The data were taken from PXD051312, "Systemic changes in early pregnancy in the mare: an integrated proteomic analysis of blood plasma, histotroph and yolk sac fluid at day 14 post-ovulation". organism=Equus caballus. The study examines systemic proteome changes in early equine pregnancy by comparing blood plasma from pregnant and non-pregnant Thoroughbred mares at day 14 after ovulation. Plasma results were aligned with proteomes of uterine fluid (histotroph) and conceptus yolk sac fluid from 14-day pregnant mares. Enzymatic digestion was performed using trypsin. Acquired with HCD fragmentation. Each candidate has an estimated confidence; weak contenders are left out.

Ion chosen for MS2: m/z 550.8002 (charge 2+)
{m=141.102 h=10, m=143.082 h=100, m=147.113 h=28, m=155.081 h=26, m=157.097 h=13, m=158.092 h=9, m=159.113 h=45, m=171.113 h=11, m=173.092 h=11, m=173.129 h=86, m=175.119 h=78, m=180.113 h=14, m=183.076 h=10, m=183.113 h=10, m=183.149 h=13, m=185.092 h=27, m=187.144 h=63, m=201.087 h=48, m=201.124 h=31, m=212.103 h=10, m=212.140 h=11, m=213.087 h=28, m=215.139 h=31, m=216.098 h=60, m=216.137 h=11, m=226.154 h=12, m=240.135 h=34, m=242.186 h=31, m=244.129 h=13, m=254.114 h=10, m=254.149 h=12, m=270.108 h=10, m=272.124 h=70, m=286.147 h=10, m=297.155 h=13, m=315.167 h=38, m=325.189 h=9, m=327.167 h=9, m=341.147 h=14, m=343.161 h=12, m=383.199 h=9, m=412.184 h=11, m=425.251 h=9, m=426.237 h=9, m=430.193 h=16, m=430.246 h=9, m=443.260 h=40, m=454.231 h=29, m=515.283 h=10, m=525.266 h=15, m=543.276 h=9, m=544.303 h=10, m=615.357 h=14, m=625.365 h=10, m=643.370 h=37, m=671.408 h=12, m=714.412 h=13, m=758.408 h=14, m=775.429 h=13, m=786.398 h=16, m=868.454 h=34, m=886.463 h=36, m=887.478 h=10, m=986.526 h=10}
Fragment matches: b2 (143.082), b3 (272.124), int(KSQV) (443.260), a4 (315.167), b9 (886.463), b9-H2O (868.454), y2 (215.139), b5 (430.193), b6-H2O (525.266), b8 (758.408), a3 (244.129), y6 (671.408), b4 (343.161), b5-H2O (412.184), b3-H2O (254.114), y10++ (515.283), b6 (543.276), y3-H2O (325.189)
Best match: AAEASLKSQVP 0.99
Monoisotopic mass: 1099.5873 Da; Precursor mass error: -1.4 ppm; Protein's organism: Equus caballus